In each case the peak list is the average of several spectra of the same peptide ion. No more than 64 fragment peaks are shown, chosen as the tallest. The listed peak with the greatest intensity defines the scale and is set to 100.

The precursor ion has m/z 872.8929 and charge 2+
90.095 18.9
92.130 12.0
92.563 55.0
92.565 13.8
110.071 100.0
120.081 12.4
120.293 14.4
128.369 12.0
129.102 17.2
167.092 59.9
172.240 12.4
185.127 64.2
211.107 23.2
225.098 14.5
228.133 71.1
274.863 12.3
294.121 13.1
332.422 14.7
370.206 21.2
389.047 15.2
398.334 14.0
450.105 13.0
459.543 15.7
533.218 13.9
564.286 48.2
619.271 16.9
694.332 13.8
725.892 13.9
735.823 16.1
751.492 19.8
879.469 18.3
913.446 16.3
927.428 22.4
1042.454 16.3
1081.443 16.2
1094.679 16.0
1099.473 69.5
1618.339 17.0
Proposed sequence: LNFSH[Carbamidomethyl]GDYAEHGQR[Carbamidomethyl]
Chance of being right: 0.25
Also possible: LNFSHGDYAEH[Carbamidomethyl]GQR[Carbamidomethyl] (confidence 0.20); LNFSHGD[Carbamidomethyl]YAEHGQR[Carbamidomethyl] (confidence 0.05); LNFSHGDYAE[Carbamidomethyl]HGQR[Carbamidomethyl] (confidence 0.05)
Peaks accounted for (first sequence):
90.095 18.9 none
92.130 12.0 none
92.563 55.0 none
92.565 13.8 none
110.071 100.0 imm. H
120.081 12.4 imm. F
120.293 14.4 none
128.369 12.0 none
129.102 17.2 none
167.092 59.9 none
172.240 12.4 none
185.127 64.2 none
211.107 23.2 b2-NH3
225.098 14.5 none
228.133 71.1 b2
274.863 12.3 none
294.121 13.1 none
332.422 14.7 none
370.206 21.2 none
389.047 15.2 none
398.334 14.0 none
450.105 13.0 none
459.543 15.7 none
533.218 13.9 none
564.286 48.2 none
619.271 16.9 none
694.332 13.8 none
725.892 13.9 none
735.823 16.1 none
751.492 19.8 none
879.469 18.3 none
913.446 16.3 none
927.428 22.4 none
1042.454 16.3 none
1081.443 16.2 none
1094.679 16.0 none
1099.473 69.5 none
1618.339 17.0 none

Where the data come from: The sample was sourced from Escherichia coli. Fragmentation method: HCD.